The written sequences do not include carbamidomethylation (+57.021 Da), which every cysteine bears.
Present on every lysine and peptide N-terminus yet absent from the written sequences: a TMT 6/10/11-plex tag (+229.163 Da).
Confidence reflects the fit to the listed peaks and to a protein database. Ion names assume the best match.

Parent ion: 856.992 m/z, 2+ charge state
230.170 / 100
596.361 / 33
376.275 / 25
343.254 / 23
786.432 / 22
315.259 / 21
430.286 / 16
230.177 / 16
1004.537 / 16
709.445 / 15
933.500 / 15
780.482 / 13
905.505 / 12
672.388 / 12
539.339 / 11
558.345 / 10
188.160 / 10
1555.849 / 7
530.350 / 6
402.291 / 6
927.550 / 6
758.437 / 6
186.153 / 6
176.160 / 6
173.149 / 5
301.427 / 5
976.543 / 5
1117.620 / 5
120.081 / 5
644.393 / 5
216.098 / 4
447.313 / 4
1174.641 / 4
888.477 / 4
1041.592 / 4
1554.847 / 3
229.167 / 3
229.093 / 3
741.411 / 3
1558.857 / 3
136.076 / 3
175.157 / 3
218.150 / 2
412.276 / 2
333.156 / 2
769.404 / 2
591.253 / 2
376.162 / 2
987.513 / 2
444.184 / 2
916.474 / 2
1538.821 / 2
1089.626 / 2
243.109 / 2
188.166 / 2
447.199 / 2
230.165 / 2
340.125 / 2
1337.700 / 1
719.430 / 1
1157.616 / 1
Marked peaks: y1 +K (376.275) | y2 +Y (539.339) | y3 +G (596.361) | y4 +L (709.445) | y5 +A (780.482) | y6 +F (927.550) | y7 +N (1041.592) | b1 +L (343.254) | b2 +S (430.286) | b3 +Q (558.345) | b4 +N (672.388) | b5 +N (786.432) | b6 +F (933.500) | b7 +A (1004.537) | b8 +L (1117.620) | b9 +G (1174.641) | b10 +Y (1337.700) | b2-H2O (412.276) | b5-NH3 (769.404) | b6-NH3 (916.474) | b7-NH3 (987.513) | b9-NH3 (1157.616) | a1 (315.259) | a2 (402.291) | a3 (530.350) | a4 (644.393) | a5 (758.437) | a6 (905.505) | a7 (976.543) | a8 (1089.626) | SQ internal (216.098) | NN internal (229.093) | QN internal (243.109) | NFA internal (333.156) | NNF internal (376.162) | SQNN internal (444.184) | NNFA internal (447.199) | F immonium (120.081) | Y immonium (136.076) | whole tag (230.170)
Match: LSQNNFALGYK (prob. 99%)
Mods: only the fixed ones
Molecular formula: C73[13C]8H127N17[15N]2O21
Species: Mus musculus
Measured neutral mass: 1711.969 Da
Order taken from the database: none

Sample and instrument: Material from Mus musculus was analysed. Recorded for this sample: run type: fraction series; material: hippocampus; time: 12 months of age; extract: RIPA-insoluble fraction (8 M urea, 2% SDS); tmt mix: wild type and N40K transgenic; fraction: 28. Proteolytic enzyme: trypsin. The spectra come from Q Exactive HF, and fragmentation was by HCD.